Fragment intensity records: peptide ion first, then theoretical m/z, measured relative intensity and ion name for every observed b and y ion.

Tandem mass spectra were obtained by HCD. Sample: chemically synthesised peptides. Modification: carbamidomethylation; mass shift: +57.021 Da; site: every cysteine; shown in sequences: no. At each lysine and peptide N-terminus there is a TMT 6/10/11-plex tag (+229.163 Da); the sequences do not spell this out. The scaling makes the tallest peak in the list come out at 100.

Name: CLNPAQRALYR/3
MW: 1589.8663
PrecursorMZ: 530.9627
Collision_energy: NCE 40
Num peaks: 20
175.119 80 y1
338.182 8 y2
339.706 3 y5^2
390.201 64 b1
403.735 3 y6^2
451.266 8 y3
487.780 12 y8^2
503.285 35 b2
522.303 28 y4
535.292 19 b7^2
544.802 6 y9^2
570.811 12 b8^2
601.344 16 y10^2
617.328 100 b3
627.353 14 b9^2
708.885 12 b10^2
714.381 4 b4
785.418 10 b5
913.476 4 b6
974.553 3 y8

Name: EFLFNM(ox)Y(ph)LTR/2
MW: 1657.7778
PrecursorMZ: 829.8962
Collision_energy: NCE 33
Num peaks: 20
175.119 69 y1
276.167 16 y2
359.213 100 b1
389.251 9 y3
506.281 56 b2
520.717 1 y7^2
619.365 57 b3
632.280 9 y4
650.793 2 y9^2
766.434 35 b4
779.316 3 y5
880.477 24 b5
893.359 6 y6
1027.512 5 b6
1040.427 9 y7
1153.511 8 y8
1270.542 2 b7
1300.580 7 y9
1383.626 2 b8
1484.673 3 b9

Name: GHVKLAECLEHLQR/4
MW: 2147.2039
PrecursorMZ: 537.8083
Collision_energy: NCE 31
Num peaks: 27
175.119 8 y1
277.164 19 y4^2
294.197 12 b4^3
303.178 8 y2
331.892 15 b5^3
355.571 19 b6^3
398.585 38 b7^3
416.262 19 y3
424.251 8 b2
440.792 27 b4^2
451.929 92 b8^3
478.243 8 y7^2
489.623 12 b9^3
497.334 23 b5^2
523.319 8 b3
532.638 19 b10^3
532.853 35 b6^2
553.320 35 y4
578.324 15 b11^3
597.374 73 b7^2
658.705 4 b13^3
677.389 100 b8^2
682.363 23 y5
733.931 35 b9^2
795.447 8 y6
798.453 27 b10^2
955.478 8 y7

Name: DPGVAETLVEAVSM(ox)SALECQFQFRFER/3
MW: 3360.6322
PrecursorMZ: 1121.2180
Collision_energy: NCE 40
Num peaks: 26
175.119 32 y1
304.162 4 y2
345.197 100 b1
441.733 12 y6^2
451.230 13 y3
499.271 17 b3
515.267 2 y7^2
579.296 2 y8^2
598.340 34 b4
607.331 3 y4
659.311 6 y9^2
669.377 25 b5
754.399 2 y5
780.375 3 y11^2
798.419 26 b6
815.893 5 y12^2
859.409 5 y13^2
882.458 14 y6
899.467 31 b7
1012.551 26 b8
1111.620 10 b9
1240.662 8 b10
1311.699 7 b11
1317.616 2 y9
1410.768 3 b12
1456.212 3 b24^2

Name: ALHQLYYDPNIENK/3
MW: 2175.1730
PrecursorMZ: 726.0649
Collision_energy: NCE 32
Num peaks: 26
276.179 6 b3^2
301.207 6 b1
340.208 100 b4^2
376.276 18 y1
396.750 53 b5^2
414.291 14 b2
472.274 14 y6^2
478.282 22 b6^2
490.319 35 y2
551.350 41 b3
559.813 4 b7^2
617.327 30 b8^2
619.361 48 y3
665.853 3 b9^2
679.409 19 b4
722.875 4 b10^2
732.445 17 y4
792.493 13 b5
846.488 11 y5
943.541 48 y6
955.556 9 b6
1058.568 11 y7
1118.620 4 b7
1221.631 7 y8
1233.646 16 b8
1384.695 2 y9

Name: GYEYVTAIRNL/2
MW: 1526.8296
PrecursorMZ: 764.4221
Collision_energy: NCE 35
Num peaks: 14
287.192 44 b1
402.246 18 y3
579.298 99 b3
586.367 49 y5
641.853 100 b9^2
687.415 33 y6
698.875 43 b10^2
742.361 92 b4
841.429 48 b5
942.477 44 b6
949.547 51 y8
1013.514 67 b7
1078.589 25 y9
1126.598 23 b8

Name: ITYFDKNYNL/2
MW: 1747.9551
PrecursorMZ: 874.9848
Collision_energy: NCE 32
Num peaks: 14
343.254 52 b1
444.302 17 b2
607.365 28 b3
613.863 12 b6^2
670.884 33 b7^2
752.416 40 b8^2
754.434 15 b4
809.438 72 b9^2
869.461 100 b5
880.509 91 y5
995.536 19 y6
1142.604 31 y7
1305.668 17 y8
1406.715 71 y9

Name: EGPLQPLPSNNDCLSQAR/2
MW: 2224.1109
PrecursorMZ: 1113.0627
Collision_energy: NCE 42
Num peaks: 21
175.119 42 y1
246.156 11 y2
359.213 100 b1
374.215 10 y3
416.234 80 b2
461.247 15 y4
513.287 34 b3
574.331 11 y5
626.371 58 b4
631.283 2 y11^2
734.361 79 y6
754.430 77 b5
849.388 8 y7
851.482 6 b6
963.431 5 y8
964.567 12 b7
1077.474 5 y9
1164.506 3 y10
1261.559 20 y11
1374.643 2 y12
1471.696 17 y13

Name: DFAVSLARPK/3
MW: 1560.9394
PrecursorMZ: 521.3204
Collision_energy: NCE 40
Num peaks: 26
237.168 14 y2^2
315.218 3 y3^2
345.197 29 b1
350.737 4 y4^2
376.276 25 y1
407.279 4 y5^2
450.795 5 y6^2
473.328 100 y2
492.266 22 b2
500.329 6 y7^2
535.848 10 y8^2
545.316 16 b8^2
563.303 54 b3
593.843 2 b9^2
609.382 42 y9^2
629.430 2 y3
662.371 34 b4
700.467 4 y4
749.403 39 b5
813.551 3 y5
862.487 8 b6
900.583 13 y6
933.524 7 b7
999.651 7 y7
1070.688 5 y8
1217.757 1 y9

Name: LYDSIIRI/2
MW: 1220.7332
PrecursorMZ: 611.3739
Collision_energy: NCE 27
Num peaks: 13
132.102 2 y1
288.203 3 y2
343.254 16 b1
401.287 2 y3
506.318 3 b2
545.827 44 b7^2
601.403 100 y5
621.345 95 b3
708.377 5 b4
716.430 3 y6
821.461 17 b5
879.493 13 y7
934.545 8 b6